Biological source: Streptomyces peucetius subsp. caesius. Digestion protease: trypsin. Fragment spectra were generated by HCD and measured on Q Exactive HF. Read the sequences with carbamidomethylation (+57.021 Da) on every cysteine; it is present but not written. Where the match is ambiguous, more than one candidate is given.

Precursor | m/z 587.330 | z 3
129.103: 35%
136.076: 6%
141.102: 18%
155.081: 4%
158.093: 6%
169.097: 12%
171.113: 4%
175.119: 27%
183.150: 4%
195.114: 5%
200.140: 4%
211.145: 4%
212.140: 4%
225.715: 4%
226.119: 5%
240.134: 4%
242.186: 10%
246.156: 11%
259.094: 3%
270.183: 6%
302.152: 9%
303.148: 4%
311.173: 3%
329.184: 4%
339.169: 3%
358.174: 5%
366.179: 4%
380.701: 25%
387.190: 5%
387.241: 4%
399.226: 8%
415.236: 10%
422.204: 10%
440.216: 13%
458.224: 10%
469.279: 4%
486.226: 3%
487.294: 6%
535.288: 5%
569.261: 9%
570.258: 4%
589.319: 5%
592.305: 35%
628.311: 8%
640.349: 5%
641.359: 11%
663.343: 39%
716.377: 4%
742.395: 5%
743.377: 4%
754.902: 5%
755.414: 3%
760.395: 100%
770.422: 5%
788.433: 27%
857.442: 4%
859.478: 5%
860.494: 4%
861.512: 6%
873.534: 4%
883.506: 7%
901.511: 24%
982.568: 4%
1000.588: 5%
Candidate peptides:
#1 KVTGTPGFLVPAGGTTTR (very strong)
Modified residues: none; Explained intensity: 63%; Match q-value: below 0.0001; Protein: NUDIX hydrolase (OGH68_27780, A0ABY6IGS0); Species: Streptomyces peucetius; Measured neutral mass: 1758.968 Da
Peaks accounted for: 760.40 [y8], 663.34 [y7], 592.31 [y6], 175.12 [y1], 788.43 [b8], 380.70 [y8++], 901.51 [b9], 141.10 [PA-CO internal], 169.10 [PA internal], 641.36 [b7], 415.24 [PGFL internal], 302.15 [PGF internal], 883.51 [b9-H2O], 158.09 [y1-NH3], 487.29 [b5], 859.48 [y9], 535.29 [y5], 742.40 [y8-H2O], 770.42 [b8-H2O], 226.12 [PAG internal], 1000.59 [b10], 743.38 [y8-NH3], 211.15 [b2-NH3], 469.28 [b5-H2O], 155.08 [PG internal], 716.38 [y15++], 982.57 [b10-H2O]